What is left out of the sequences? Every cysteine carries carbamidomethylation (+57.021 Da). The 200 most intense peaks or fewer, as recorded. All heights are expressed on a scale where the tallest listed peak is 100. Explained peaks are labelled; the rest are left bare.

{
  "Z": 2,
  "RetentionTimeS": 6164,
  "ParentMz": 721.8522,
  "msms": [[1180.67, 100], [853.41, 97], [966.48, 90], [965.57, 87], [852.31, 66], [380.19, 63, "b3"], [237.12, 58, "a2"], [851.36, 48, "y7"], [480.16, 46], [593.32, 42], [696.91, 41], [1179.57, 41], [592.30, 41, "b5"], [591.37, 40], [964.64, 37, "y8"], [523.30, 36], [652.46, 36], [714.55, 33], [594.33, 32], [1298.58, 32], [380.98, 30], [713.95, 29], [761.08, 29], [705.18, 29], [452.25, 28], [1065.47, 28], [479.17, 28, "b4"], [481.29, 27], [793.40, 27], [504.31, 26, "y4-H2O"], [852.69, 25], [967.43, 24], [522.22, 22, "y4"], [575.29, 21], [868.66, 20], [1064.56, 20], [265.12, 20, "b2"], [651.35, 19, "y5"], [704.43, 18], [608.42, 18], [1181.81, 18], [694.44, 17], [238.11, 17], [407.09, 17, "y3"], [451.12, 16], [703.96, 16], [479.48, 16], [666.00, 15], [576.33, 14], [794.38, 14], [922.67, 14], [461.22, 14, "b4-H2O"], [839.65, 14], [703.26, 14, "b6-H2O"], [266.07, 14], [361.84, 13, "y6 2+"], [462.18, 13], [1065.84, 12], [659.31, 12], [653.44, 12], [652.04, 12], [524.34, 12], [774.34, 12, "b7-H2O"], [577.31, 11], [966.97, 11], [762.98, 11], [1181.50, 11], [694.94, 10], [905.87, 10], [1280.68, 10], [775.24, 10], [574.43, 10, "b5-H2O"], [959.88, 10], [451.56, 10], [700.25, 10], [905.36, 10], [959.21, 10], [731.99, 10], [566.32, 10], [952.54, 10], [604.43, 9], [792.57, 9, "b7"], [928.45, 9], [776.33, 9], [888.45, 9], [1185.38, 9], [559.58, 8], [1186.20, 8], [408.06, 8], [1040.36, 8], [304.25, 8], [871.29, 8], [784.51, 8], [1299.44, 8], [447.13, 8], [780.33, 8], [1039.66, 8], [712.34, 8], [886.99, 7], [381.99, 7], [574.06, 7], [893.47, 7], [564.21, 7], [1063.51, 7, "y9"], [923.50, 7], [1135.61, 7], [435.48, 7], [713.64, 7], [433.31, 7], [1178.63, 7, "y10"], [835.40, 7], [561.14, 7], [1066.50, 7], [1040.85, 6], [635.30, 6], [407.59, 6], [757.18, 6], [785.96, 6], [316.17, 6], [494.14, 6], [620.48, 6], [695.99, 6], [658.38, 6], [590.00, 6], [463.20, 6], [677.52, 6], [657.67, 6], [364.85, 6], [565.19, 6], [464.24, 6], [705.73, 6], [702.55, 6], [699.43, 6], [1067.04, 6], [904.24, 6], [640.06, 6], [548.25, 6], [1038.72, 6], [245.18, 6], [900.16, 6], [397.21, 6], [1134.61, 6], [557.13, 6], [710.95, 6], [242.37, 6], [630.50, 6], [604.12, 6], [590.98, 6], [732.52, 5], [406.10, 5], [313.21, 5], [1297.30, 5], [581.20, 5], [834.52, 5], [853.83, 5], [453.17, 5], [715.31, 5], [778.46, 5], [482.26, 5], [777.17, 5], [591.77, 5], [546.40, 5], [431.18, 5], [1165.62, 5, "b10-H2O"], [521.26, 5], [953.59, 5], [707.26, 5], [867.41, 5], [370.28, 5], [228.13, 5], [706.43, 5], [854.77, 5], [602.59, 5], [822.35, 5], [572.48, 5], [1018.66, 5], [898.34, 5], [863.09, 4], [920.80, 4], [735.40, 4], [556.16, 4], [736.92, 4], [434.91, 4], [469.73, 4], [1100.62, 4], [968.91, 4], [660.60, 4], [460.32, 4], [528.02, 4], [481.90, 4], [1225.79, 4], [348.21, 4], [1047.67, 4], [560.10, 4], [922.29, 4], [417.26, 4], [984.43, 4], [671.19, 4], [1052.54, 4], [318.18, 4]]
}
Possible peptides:
#1 TYDVIEAEDFLK (confidence 0.99)
Modified residues: none
Mass error: -5.4 ppm
Share of listed intensity explained: 17%
Bonds covered: 8 of 11
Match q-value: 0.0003
Species: Prymnesium parvum
Residues the ladder does not order: T1-Y2, F10-K12

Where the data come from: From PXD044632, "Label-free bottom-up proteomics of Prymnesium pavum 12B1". This sample is of Prymnesium parvum origin. Recorded for this sample: strain: 12B1; material: lyophilized cell pellet; extract: tryptic peptides (urea/SDS lysate). The proteins underwent trypsin digestion. Recorded with CID fragmentation (instrument: Orbitrap Fusion). The fragment scans are low resolution (about ±0.5 m/z).